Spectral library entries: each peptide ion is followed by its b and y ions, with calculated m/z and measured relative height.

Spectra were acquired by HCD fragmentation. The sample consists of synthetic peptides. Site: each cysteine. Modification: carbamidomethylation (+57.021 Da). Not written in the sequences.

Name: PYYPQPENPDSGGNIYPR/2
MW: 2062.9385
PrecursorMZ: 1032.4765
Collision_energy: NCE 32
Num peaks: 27
175.12 2 y1
261.12 74 b2
272.17 13 y2
424.19 33 b3
435.24 8 y3
521.24 8 b4
538.26 8 y10(2+)
548.32 2 y4
595.28 2 y11(2+)
649.30 13 b5
708.33 34 y13(2+)
719.38 3 y6
772.36 2 y14(2+)
776.40 5 y7
820.89 35 y15(2+)
863.44 29 y8
875.39 2 b7
902.42 25 y16(2+)
978.46 4 y9
989.44 2 b8
1075.52 46 y10
1189.56 19 y11
1318.60 4 y12
1415.66 100 y13
1543.71 4 y14
1640.77 49 y15
1803.83 2 y16

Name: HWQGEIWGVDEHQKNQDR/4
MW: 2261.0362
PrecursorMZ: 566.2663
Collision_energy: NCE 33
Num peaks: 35
175.12 15 y1
226.61 1 b3(2+)
255.12 1 b4(2+)
290.15 2 y2
319.64 2 b5(2+)
324.15 22 b2
330.67 1 y5(2+)
394.70 1 y6(2+)
418.20 4 y3
423.54 1 y10(3+)
442.54 1 y11(3+)
452.20 7 b3
463.23 13 y7(2+)
469.22 2 b7(2+)
504.57 1 y12(3+)
509.23 11 b4
527.75 11 y8(2+)
532.25 13 y4
585.27 23 y9(2+)
585.28 23 y14(3+)
634.80 15 y10(2+)
638.27 56 b5
658.31 1 b16(3+)
660.34 15 y5
663.31 100 y11(2+)
751.35 35 b6
756.35 46 y12(2+)
788.40 14 y6
812.89 3 y13(2+)
925.46 8 y7
994.45 2 b8
1054.50 2 y8
1169.53 3 y9
1325.62 1 y11
1337.59 1 b11

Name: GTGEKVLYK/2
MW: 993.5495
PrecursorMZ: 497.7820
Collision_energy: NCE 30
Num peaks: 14
147.11 100 y1
159.08 41 b2
216.10 12 b3
310.18 43 y2
345.14 10 b4
418.75 62 y7(2+)
423.26 16 y3
469.27 56 y8(2+)
522.33 11 y4
572.30 17 b6
650.42 13 y5
685.39 41 b7
836.49 62 y7
848.45 31 b8

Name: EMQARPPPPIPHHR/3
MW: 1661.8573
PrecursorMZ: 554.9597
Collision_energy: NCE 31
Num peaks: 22
175.12 14 y1
225.12 2 y3(2+)
273.65 25 y4(2+)
312.18 7 y2
357.17 23 b6(2+)
405.70 35 b7(2+)
427.24 2 y7(2+)
449.24 6 y3
454.23 40 b8(2+)
475.77 3 y8(2+)
502.75 8 b9(2+)
524.30 6 y9(2+)
546.29 100 y4
616.29 7 b5
637.87 11 y11(2+)
659.37 3 y5
701.89 22 y12(2+)
713.34 3 b6
756.43 27 y6
853.48 9 y7
1047.58 3 y9
1117.58 5 b10

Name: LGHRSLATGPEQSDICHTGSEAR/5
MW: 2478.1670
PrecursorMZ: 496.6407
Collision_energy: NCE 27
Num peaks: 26
171.11 2 b2
175.12 2 y1
246.16 9 y2
332.70 5 b6(2+)
368.22 3 b7(2+)
373.87 8 b11(3+)
379.18 7 y7(2+)
447.25 100 b9(2+)
459.20 17 y8(2+)
495.78 10 b10(2+)
515.74 19 y9(2+)
519.25 10 y5
551.30 5 b5
560.30 40 b11(2+)
573.25 25 y10(2+)
616.77 61 y11(2+)
620.30 19 y6
624.33 9 b12(2+)
664.39 4 b6
680.80 9 y12(2+)
735.43 4 b7
745.32 4 y13(2+)
757.36 10 y7
836.47 4 b8
893.50 10 b9
917.39 5 y8